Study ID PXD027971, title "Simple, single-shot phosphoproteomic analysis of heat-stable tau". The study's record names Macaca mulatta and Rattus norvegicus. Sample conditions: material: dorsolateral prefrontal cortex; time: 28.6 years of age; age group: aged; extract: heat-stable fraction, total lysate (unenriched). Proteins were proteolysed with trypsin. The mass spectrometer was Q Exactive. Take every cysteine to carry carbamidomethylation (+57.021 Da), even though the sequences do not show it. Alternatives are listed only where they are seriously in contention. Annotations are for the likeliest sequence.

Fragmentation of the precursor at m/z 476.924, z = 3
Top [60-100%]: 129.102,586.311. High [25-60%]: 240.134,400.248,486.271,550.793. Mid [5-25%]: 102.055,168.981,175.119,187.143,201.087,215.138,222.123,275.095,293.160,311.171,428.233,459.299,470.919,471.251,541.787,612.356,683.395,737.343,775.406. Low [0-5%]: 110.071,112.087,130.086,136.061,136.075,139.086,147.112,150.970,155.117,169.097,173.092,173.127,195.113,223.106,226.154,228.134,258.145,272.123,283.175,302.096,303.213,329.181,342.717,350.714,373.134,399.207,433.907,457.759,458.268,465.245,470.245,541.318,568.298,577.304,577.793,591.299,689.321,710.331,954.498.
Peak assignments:
175.12: y1
350.71: y6 2+
400.25: y7 2+
457.76: y8 2+
486.27: y9 2+
550.79: y10 2+
586.31: y11 2+
433.91: y12 3+
258.15: b2
329.18: b3
428.23: y3-NH3
541.32: y4-NH3
612.36: y5-NH3
683.40: y6-NH3
541.79: y10-H2O 2+
577.30: y11-H2O 2+
577.79: y11-NH3 2+
240.13: b2-H2O
311.17: b3-H2O
102.06: a1
470.92: precursor-H2O 3+
471.25: precursor-NH3 3+
173.09: int(AE-CO)
201.09: int(AE)
228.13: int(LN)
272.12: int(GDV)
302.10: int(EGD)
373.13: int(AEGD)
112.09: imm(R-NH3)
Top candidate: EKAEGDVAALNRR
Estimated confidence: high, 99%
Modifications: none
Elemental formula: C58H101N21O21
Share of listed intensity explained: 57%
Backbone bonds with an ion: 8 of 12
Protein match: Tropomyosin alpha-4 chain (A0A5F8APT4)
Location: 43-55
Organism: Macaca mulatta
Measured neutral mass: 1427.750 Da
Residues the ladder does not order: A8-R12